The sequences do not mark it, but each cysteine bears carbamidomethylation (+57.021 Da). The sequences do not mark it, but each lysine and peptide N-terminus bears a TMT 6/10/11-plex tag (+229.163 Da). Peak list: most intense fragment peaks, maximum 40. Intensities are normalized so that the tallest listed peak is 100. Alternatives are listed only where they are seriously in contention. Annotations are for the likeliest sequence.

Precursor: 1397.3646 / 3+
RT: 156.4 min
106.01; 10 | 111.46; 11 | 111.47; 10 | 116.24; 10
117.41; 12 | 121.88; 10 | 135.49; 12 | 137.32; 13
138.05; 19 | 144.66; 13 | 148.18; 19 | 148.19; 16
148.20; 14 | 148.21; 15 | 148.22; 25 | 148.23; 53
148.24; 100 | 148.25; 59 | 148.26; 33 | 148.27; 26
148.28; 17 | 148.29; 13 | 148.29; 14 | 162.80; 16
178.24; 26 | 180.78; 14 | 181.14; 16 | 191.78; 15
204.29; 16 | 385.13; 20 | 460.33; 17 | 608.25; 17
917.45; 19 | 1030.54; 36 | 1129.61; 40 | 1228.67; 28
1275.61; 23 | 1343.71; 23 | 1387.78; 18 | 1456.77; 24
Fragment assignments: y9 at 1275.61, b6 at 917.45, b7 at 1030.54, b8 at 1129.61, b9 at 1228.67, b10 at 1343.71, internal-GPDD at 385.13
What it could be:
* TPEVTCLVVDLGPDDSNVQITWFVDNTEMHTAK (low, 60%)
Neutral mass: 4189.072 Da

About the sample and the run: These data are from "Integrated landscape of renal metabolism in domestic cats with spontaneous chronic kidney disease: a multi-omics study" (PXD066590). Taxonomy: Felis catus. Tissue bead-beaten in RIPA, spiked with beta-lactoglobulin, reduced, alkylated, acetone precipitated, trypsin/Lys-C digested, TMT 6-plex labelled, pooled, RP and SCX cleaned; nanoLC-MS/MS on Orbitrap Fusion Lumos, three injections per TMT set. Sample conditions: material: kidney cortex. Proteins were cut into peptides with trypsin. Source instrument: Orbitrap Fusion Lumos.